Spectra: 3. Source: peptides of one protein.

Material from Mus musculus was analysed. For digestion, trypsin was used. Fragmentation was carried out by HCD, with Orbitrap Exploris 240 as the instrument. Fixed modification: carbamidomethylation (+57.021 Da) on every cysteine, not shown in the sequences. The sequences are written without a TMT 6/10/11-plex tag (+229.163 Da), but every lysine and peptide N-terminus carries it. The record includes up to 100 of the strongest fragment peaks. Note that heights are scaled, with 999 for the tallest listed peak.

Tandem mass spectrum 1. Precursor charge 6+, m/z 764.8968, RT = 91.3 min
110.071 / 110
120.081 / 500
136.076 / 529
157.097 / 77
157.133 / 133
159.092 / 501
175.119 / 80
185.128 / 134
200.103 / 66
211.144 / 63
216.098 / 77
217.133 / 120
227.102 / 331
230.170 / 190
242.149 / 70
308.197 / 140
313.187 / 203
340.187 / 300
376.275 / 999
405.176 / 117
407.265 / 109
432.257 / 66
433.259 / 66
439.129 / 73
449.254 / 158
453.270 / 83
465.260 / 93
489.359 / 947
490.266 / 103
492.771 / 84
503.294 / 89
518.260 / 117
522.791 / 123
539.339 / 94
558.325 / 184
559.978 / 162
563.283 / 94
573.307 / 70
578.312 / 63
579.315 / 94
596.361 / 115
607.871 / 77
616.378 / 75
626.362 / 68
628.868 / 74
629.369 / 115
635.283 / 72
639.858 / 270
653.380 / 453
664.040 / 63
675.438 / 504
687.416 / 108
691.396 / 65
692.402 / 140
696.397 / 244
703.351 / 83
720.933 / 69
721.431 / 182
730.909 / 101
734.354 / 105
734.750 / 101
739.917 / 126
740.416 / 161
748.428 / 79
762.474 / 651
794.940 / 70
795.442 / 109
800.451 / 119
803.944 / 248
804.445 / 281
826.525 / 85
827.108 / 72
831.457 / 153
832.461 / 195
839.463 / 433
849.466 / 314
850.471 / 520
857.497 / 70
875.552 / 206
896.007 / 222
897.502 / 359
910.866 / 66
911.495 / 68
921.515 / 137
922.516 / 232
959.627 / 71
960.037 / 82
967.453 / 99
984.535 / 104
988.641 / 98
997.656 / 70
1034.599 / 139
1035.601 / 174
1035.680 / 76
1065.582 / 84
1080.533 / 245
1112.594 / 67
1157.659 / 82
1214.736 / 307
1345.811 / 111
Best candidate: DLDKANYLSQALQAGTVWINCYDVFGAQSPFGGYK [0.99]
Peak identities:
mz,ion
376.275,y1
136.076,immonium Y
159.092,immonium W
120.081,immonium F
653.380,y4
839.463,b11²⁺
897.502,y6
804.445,b10²⁺ 13C
639.858,b7²⁺
803.944,b10²⁺
696.397,b8²⁺
896.007,b12²⁺
313.187,internal QAL
230.170,cleaved tag
558.325,b6²⁺
740.416,b9²⁺ 13C
449.254,y6²⁺
739.917,b9²⁺
800.451,y5
596.361,y3
795.442,b10-H2O²⁺ 13C
984.535,y7
730.909,b9-H2O²⁺
539.339,y2
492.771,y7²⁺
1065.582,b16-H2O²⁺
960.037,b13²⁺
439.129,internal CYD
573.307,b3
794.940,b10-H2O²⁺
1112.594,y8

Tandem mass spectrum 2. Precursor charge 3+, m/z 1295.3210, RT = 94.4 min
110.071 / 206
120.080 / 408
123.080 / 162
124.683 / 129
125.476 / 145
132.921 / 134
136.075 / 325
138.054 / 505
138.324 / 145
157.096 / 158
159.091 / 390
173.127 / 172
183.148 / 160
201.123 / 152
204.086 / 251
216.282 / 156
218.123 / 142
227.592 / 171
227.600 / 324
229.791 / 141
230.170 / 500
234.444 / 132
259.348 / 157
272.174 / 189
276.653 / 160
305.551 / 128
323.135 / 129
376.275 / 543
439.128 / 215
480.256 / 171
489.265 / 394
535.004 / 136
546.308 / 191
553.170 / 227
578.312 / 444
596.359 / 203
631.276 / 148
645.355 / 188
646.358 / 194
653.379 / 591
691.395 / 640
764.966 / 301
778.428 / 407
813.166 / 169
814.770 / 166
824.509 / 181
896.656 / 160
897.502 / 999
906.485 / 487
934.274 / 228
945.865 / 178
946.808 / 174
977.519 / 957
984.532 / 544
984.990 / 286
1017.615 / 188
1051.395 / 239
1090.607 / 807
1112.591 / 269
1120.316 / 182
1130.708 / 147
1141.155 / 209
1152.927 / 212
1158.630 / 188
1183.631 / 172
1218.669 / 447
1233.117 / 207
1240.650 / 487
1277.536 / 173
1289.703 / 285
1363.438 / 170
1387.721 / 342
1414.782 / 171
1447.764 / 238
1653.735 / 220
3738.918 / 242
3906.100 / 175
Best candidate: ANYLSQALQAGTVWINCYDVFGAQSPFGGYK [0.99]
Peak identities:
mz,ion
897.502,y6
977.519,b7
1090.607,b8
691.395,b4
653.379,y4
984.532,y7
376.275,y1
230.170,cleaved tag
906.485,b6
1240.650,y10
1218.669,b9
578.312,b3
120.080,immonium F
778.428,b5
159.091,immonium W
1387.721,y11
136.075,immonium Y
1289.703,b10
1112.591,y8
1447.764,b12
553.170,internal NCYD
439.128,internal CYD
596.359,y3
1183.631,y9
173.127,internal LS-CO
201.123,internal LS

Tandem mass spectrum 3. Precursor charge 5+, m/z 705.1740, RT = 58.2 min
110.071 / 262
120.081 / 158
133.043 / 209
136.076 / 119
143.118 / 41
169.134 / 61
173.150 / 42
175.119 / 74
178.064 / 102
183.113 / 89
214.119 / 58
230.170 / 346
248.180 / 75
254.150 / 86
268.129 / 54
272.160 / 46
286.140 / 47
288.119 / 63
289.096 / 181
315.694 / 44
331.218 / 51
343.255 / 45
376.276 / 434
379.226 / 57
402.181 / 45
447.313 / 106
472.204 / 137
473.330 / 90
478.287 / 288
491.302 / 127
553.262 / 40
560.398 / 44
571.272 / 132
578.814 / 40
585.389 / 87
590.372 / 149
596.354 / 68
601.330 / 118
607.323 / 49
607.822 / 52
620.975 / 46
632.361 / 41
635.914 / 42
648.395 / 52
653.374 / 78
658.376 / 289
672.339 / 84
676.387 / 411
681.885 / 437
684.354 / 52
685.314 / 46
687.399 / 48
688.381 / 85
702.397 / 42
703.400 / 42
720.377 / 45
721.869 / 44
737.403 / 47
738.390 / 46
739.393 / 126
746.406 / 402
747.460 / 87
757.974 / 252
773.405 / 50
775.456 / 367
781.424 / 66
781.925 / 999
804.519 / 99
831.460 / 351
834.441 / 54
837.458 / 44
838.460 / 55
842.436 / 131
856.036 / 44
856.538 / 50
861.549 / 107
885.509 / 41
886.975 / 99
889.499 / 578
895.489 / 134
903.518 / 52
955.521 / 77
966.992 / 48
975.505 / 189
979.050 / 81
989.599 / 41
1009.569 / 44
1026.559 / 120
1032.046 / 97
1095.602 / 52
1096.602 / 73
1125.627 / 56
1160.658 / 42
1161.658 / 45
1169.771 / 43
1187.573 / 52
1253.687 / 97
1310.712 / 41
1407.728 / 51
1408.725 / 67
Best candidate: TFPTVNPSTGEVICQVAEGNKEDVDK [0.99]
Peak identities:
mz,ion
781.925,y10²⁺
889.499,b6
681.885,y8²⁺
376.276,y1
676.387,b4
746.406,y9²⁺
775.456,b5
831.460,y11²⁺
230.170,cleaved tag
658.376,b4-H2O
478.287,b2
133.043,immonium C(cam)
975.505,y13²⁺
289.096,internal CQ
120.081,immonium F
590.372,y3
472.204,internal PSTGE
895.489,y12²⁺
571.272,internal PSTGEV
491.302,y2
886.975,y12-NH3²⁺
1032.046,y14²⁺
747.460,a5
653.374,y7²⁺
596.354,y6²⁺
288.119,internal TGE
214.119,internal VN
268.129,internal PST-H2O
834.441,y5
648.395,a4
331.218,b1
773.405,y10-NH3²⁺
966.992,y13-NH3²⁺
737.403,y9-H2O²⁺
286.140,internal PST
402.181,internal ICQ

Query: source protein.
Aldehyde dehydrogenase, mitochondrial (Aldh2, P47738).

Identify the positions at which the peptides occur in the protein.
TFPTVNPSTGEVICQVAEGNKEDVDK (55-80), DLDKANYLSQALQAGTVWINCYDVFGAQSPFGGYK (454-488), ANYLSQALQAGTVWINCYDVFGAQSPFGGYK (458-488).

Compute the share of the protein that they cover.
Covered: 61 of 519 residues = 12%.